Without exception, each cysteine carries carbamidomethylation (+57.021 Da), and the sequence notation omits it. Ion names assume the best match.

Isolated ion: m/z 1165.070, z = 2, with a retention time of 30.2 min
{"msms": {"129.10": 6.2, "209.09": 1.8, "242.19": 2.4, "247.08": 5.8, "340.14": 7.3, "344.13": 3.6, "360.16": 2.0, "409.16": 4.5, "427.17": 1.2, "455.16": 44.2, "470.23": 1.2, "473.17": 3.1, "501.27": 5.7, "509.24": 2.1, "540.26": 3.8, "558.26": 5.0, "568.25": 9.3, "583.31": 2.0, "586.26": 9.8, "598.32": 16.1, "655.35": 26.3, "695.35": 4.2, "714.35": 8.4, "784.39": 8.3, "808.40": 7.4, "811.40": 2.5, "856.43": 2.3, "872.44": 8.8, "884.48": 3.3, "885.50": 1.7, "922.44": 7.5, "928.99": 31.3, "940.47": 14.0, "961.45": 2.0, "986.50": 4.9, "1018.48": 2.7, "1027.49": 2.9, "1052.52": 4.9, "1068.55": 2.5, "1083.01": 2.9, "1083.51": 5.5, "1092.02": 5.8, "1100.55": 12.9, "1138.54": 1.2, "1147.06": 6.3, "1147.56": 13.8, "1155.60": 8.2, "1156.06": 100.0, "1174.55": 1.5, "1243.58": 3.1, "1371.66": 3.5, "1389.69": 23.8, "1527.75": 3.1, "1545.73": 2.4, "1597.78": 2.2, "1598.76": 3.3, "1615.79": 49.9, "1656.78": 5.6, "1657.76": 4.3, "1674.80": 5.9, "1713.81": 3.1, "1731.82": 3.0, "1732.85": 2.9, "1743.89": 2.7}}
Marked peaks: 501.27 -> y(4), 598.32 -> y(5), 655.35 -> y(6), 784.39 -> y(7), 940.47 -> y(9), 1068.55 -> y(10), 1389.69 -> y(13), 695.35 -> y(13)^2, 1615.79 -> y(15), 808.40 -> y(15)^2, 1743.89 -> y(16), 872.44 -> y(16)^2, 928.99 -> y(17)^2, 986.50 -> y(18)^2, 1100.55 -> y(20)^2, 473.17 -> b(4), 586.26 -> b(5), 714.35 -> b(6), 811.40 -> b(7), 1174.55 -> b(10), 1545.73 -> b(14), 1674.80 -> b(15), 1731.82 -> b(16), 1027.49 -> b(19)^2, 1092.02 -> b(20)^2, 129.10 -> y(1)-18, 1138.54 -> y(11)-17, 1597.78 -> y(15)-18, 1598.76 -> y(15)-17, 209.09 -> b(2)-18, 340.14 -> b(3)-18, 455.16 -> b(4)-18, 568.25 -> b(5)-18, 922.44 -> b(8)-18, 1243.58 -> b(11)-18, 1371.66 -> b(12)-18, 1527.75 -> b(14)-18, 1656.78 -> b(15)-18, 1657.76 -> b(15)-17, 1713.81 -> b(16)-18, 1018.48 -> b(19)-18^2, 1083.01 -> b(20)-18^2, 1083.51 -> b(20)-17^2, 558.26 -> a(5), 1156.06 -> prec-18^2, 242.19 -> int LK, 247.08 -> int MD, 344.13 -> int PMD, 360.16 -> int MDL
ID: EPMDLKPEPHSQGVEGPPQEK, 99%
Explained intensity: 89%
Protein: E3 ubiquitin-protein ligase RNF25 (RNF25, Q96BH1)
Protein positions: 381-401
Neutral mass: 2328.125 Da
Residues the ladder does not order: P2-M3, P9-H10, G13-V14, P18-Q19

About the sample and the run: The sample comes from Homo sapiens. The proteins underwent trypsin digestion. The fragmentation method was HCD.